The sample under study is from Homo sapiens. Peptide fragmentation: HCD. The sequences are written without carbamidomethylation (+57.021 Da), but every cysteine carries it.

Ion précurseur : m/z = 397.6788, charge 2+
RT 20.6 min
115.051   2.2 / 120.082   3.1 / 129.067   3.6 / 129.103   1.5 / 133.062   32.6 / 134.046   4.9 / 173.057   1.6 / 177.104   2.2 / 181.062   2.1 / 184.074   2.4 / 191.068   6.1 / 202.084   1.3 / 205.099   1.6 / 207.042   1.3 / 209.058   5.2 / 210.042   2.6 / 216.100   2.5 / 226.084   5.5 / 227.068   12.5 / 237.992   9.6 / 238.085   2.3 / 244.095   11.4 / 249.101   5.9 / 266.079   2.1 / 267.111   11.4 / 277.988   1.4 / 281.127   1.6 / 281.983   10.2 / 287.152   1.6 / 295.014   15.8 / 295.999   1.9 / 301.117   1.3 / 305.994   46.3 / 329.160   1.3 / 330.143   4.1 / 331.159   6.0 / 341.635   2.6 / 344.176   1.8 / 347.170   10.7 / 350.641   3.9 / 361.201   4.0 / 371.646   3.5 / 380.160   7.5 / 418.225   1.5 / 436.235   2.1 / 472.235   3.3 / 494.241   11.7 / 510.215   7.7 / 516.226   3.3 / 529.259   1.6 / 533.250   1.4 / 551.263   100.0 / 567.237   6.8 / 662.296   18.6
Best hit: DQGFRGD (99%)
Formula: C32H47N11O13 | Theoretical neutral mass: 793.3355 Da | Precursor mass error: +9.5 ppm | Cleavages seen: 5 of 6 | From protein: Serine/threonine-protein kinase B-raf (BRAF, P15056) | Protein positions: 385-391 | Measured neutral mass: 793.343 Da | Residues the ladder does not order: D1-Q2
What each peak is: 551.263 is y5; 662.296 is y6-NH3; 227.068 is b2-NH3; 494.241 is y4; 244.095 is b2; 347.170 is y3; 191.068 is y2; 331.159 is b6(2+); 226.084 is b2-H2O; 134.046 is y1; 330.143 is y3-NH3; 361.201 is int. GFR; 120.082 is imm. F; 216.100 is a2; 177.104 is int. GF-CO; 173.057 is y2-H2O; 205.099 is int. GF; 418.225 is int. GFRG; 533.250 is y5-H2O; 301.117 is b3; 329.160 is y3-H2O